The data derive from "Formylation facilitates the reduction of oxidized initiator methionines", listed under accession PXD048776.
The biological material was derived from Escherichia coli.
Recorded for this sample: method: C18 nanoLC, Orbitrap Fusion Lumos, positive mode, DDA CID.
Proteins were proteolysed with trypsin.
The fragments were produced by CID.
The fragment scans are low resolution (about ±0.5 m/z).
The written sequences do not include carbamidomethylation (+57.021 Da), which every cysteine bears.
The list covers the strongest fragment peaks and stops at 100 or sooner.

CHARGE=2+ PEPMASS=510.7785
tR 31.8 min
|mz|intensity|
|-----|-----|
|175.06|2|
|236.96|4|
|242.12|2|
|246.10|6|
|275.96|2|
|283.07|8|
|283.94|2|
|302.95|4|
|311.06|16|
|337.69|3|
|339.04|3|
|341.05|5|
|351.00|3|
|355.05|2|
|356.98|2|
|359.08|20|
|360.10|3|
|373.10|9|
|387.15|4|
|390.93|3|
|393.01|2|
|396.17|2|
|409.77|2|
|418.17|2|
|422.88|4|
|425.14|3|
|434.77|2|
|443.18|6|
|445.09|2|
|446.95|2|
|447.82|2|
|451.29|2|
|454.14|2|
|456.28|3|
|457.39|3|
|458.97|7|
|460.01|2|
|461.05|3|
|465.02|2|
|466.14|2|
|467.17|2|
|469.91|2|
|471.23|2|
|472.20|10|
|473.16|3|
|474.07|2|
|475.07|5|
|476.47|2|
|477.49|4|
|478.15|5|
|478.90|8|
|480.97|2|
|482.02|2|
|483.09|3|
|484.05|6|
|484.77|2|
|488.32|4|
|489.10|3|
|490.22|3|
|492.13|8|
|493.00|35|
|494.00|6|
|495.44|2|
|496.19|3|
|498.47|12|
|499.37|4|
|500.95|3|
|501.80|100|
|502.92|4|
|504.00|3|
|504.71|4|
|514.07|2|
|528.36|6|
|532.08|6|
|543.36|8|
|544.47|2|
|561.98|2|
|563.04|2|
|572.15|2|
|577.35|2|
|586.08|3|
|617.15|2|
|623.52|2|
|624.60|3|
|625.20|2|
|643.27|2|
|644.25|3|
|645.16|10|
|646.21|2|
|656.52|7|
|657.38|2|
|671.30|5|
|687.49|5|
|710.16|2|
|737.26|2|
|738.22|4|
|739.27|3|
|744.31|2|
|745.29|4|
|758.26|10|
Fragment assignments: 501.80 is p-H2O(2+), 359.08 is y(3) or b(3)-H2O, 645.16 is b(6)-NH3, 758.26 is b(7)-NH3, 472.20 is y(4), 373.10 is y(7)(2+), 543.36 is y(5), 246.10 is y(2), 532.08 is b(5)-NH3, 478.15 is b(4), 745.29 is y(7), 461.05 is b(4)-NH3, 473.16 is y(4) M+1, 646.21 is b(6)-NH3 M+1, 544.47 is y(5) M+1
Putative peptide: QM[Oxidation]TTAIIAR
Reliability: confident
Molecular formula: C42H77N13O14S
Theoretical neutral mass: 1019.5434 Da
Bond coverage: 4 of 8
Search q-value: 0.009
From protein: HTH-type transcriptional regulator GntR (gntR, P0ACP5)
Organism: Escherichia coli
Neutral mass: 1019.542 Da
Stretches of unproven order: Q1-M2, A8-R9